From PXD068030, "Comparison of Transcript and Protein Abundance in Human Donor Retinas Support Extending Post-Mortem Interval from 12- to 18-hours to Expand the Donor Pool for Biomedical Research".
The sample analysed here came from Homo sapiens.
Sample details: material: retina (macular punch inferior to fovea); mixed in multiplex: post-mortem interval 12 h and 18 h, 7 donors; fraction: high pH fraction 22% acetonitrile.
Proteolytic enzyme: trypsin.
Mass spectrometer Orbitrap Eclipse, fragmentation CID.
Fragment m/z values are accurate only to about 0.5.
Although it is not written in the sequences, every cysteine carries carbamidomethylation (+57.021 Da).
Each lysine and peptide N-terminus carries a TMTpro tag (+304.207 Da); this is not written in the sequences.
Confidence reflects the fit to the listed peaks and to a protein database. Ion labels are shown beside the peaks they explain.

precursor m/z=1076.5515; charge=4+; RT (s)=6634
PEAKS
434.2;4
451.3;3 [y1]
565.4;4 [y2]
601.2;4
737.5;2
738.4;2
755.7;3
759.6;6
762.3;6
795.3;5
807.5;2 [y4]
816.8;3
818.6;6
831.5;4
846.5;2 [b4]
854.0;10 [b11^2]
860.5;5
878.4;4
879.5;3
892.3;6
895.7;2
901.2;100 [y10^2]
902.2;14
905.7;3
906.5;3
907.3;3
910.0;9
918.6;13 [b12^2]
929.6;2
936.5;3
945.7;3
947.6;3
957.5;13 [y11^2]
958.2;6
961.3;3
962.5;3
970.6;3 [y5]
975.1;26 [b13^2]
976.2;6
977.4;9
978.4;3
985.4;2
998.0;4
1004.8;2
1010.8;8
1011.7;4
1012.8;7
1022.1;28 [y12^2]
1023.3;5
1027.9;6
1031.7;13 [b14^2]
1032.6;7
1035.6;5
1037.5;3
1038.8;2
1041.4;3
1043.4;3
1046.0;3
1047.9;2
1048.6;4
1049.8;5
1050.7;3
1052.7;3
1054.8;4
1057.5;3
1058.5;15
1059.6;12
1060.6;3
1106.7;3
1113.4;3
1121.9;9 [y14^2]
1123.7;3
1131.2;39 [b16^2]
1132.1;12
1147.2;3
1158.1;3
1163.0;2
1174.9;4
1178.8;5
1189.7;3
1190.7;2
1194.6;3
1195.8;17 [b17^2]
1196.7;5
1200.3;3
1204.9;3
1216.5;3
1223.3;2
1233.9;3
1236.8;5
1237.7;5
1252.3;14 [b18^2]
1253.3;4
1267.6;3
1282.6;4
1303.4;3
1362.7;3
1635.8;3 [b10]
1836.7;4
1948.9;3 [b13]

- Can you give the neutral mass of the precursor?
  4302.177 Da, calculated as (m/z − 1.00728) × 4.

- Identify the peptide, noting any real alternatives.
  EPWECEEEELAEILQAELPDADKYEINK
Est. probability: 99%

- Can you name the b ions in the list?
  b4, b10, b11, b12, b13, b14, b16, b17 and b18.

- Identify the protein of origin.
  Rod cGMP-specific 3',5'-cyclic phosphodiesterase subunit alpha (PDE6A, P16499), residues 478 to 505.

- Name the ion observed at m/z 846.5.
  You are looking at b4 at m/z 846.5, which corresponds to the first 4 residues (EPWE), charge 1+.